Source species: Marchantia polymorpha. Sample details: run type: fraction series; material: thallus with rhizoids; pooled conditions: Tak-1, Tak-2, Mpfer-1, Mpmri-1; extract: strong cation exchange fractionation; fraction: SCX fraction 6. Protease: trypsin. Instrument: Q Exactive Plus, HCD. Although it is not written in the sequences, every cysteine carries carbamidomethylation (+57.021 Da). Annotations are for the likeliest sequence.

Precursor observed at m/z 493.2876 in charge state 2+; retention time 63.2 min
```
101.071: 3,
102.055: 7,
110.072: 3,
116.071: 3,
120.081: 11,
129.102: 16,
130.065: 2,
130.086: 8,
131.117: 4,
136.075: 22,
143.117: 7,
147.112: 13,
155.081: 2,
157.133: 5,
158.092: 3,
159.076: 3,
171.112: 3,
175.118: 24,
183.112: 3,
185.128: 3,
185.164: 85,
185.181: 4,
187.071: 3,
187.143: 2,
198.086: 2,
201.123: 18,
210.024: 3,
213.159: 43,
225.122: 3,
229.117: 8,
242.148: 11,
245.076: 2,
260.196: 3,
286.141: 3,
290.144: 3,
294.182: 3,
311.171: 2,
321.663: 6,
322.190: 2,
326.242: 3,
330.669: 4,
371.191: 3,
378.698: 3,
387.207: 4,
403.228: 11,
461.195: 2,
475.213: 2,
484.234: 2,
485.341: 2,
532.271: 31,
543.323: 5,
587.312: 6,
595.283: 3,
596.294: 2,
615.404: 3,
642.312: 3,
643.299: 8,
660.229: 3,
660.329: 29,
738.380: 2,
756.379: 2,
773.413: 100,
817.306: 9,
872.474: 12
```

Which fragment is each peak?
ion	m/z
y1	175.118
y2	290.144
y3	403.228
y4	532.271
y5	660.329
y5^2+	330.669
y6	773.413
y6^2+	387.207
y7	872.474
b2	213.159
b3	326.242
y1-NH3	158.092
y5-H2O	642.312
y5-NH3	643.299
y5-H2O^2+	321.663
y6-NH3	756.379
y6-NH3^2+	378.698
a2	185.164
internal-LD-CO	201.123
internal-LD	229.117
internal-LQ	242.148
internal-LQE	371.191
immonium Q	101.071
immonium E	102.055

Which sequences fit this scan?
LVLQELDR
Confidence: confident, 99%

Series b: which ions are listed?
b2 and b3.